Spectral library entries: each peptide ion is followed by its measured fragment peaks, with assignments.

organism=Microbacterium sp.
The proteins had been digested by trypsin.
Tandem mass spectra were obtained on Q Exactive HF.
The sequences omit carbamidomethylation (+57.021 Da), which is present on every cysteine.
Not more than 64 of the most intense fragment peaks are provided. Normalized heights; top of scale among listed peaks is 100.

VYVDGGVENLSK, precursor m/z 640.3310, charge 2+
235.144 100 <a2>
136.076 66 <immonium Y>
263.139 56 <b2>
918.451 39 <y9>
1017.521 37 <y10>
803.426 23 <y8>
461.272 8 <y4>
590.316 8 <y5>
185.165 7
213.160 5
342.202 5
234.145 5 <y2>
825.384 4
1067.506 4
329.146 4 <internal-VDGG>
685.314 4
999.506 4 <y10-H2O>
746.403 4 <y7>
1180.581 4 <y11>
661.313 3
215.103 3 <internal-VD>
900.446 3 <y9-H2O>
130.086 3 <y1-NH3>
129.102 3 <y1-H2O>
347.225 2 <y3>
824.375 2
147.113 2 <y1>
570.288 2
212.954 2
877.430 2
378.164 1 <internal-YVD>
440.182 1
689.388 1 <y6>
784.380 1
901.429 1 <y9-NH3>
187.108 1 <internal-VD-CO>
938.472 1
978.478 1
555.196 1
185.092 1
362.208 1 <b3>
937.458 1
284.163 1
301.150 1
230.077 1 <internal-DGG>
813.418 1
671.300 1
343.162 1 <internal-VEN>
169.097 1
604.289 1
444.245 1 <y4-NH3>
How sure: near certain, 99%